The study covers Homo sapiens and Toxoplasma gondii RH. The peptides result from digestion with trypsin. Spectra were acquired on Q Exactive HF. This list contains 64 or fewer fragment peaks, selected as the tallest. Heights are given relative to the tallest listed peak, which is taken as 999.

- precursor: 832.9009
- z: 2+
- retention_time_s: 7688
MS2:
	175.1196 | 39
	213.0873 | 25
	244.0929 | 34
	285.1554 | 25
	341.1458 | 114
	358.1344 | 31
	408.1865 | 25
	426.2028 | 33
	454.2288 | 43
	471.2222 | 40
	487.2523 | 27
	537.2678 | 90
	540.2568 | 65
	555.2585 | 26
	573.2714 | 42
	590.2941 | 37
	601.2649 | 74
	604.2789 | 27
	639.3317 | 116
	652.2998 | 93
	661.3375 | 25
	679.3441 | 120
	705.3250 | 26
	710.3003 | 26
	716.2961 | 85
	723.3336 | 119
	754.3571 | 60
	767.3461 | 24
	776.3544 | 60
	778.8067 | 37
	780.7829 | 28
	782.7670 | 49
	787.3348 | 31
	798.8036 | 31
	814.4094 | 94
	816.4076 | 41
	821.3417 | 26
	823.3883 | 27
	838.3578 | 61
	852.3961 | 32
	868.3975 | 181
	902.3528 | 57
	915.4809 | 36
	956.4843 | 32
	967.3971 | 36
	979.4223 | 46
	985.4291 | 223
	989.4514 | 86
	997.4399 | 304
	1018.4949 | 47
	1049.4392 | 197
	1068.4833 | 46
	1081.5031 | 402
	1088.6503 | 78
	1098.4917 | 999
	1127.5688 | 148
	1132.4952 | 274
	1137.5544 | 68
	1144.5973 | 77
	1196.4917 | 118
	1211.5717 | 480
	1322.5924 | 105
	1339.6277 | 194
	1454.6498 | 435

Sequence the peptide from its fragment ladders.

From precursor m/z 832.9009 and charge 2+, the neutral mass comes to 1663.787 Da.

y ladder, read from the C-terminal end, beginning with water plus a proton (19.018):
y1 175.1196: +156.1018 = R
y? 540.2568: +365.1372 = a gap, left open
y? 639.3317: +99.0749 = V
y? 754.3571: +115.0254 = D
y? 868.3975: +114.0404 = N
y? 997.4399: +129.0424 = E
y? 1098.4917: +101.0518 = T
y? 1211.5717: +113.0800 = L/I
y? 1339.6277: +128.0560 = Q
y? 1454.6498: +115.0221 = D
Subtracting the last y ion from MH+: 210.14 = maybe L/I + P; order not shown

These singly charged ions give only part of the sequence: [gap 210.14]DQLTENDV[gap 365.1372]R. L is written for L/I.

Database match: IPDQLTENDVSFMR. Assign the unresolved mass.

The gap of 210.14 is IP, calculated 210.137.
The gap of 365.1372 is SFM, calculated 365.141.
The peptide's calculated mass is 1663.788 Da.

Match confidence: 99%
Peak annotations: y1 (175.1196) | internal PD (213.0873) | internal DQ (244.0929) | internal PDQ (341.1458) | b4 (454.2288) | y4 (540.2568) | y5 (639.3317) | y6 (754.3571) | y13-H2O^2 (767.3461) | y13^2 (776.3544) | y7 (868.3975) | y8-H2O (979.4223) | y8 (997.4399) | y9 (1098.4917) | y10 (1211.5717) | y11-NH3 (1322.5924) | y11 (1339.6277) | y12 (1454.6498)